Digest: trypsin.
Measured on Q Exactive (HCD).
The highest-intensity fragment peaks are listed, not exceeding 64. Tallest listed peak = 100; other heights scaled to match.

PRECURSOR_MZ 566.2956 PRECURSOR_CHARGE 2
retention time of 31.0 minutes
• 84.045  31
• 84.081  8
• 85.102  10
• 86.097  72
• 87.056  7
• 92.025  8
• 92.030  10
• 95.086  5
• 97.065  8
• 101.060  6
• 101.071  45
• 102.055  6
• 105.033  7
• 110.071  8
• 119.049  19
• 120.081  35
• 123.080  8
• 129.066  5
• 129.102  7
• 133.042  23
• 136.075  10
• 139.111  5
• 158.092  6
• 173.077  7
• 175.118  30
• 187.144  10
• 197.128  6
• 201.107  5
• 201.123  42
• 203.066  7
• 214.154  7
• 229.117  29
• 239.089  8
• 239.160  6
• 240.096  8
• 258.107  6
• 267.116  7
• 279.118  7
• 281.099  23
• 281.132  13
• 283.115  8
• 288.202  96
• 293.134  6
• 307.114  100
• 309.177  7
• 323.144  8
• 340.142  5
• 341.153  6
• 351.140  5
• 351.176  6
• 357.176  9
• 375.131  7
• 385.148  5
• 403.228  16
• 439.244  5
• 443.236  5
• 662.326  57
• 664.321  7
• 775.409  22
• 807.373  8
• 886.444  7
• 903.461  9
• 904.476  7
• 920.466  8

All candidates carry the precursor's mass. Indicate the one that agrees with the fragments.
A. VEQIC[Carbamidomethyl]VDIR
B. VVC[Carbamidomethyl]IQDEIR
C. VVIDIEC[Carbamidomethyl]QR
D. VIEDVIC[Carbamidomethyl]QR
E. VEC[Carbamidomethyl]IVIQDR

Option A. A count of matched b and y ions gives 8 for A, 2 for B, 1 for C, 1 for D and 3 for E.

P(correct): 0.99
Fragment annotation: 84.045 is immonium E-18, 86.097 is immonium L/I, 101.071 is immonium Q, 102.055 is immonium E, 133.042 is immonium C(cam), 158.092 is y1-17, 175.118 is y1, 201.123 is a2, 229.117 is b2, 240.096 is int(EQ-18), 258.107 is int(EQ), 288.202 is y2, 357.176 is b3, 375.131 is int(C[Carbamidomethyl]VD), 403.228 is y3, 443.236 is y7-18^2, 662.326 is y5, 775.409 is y6, 886.444 is y7-17, 903.461 is y7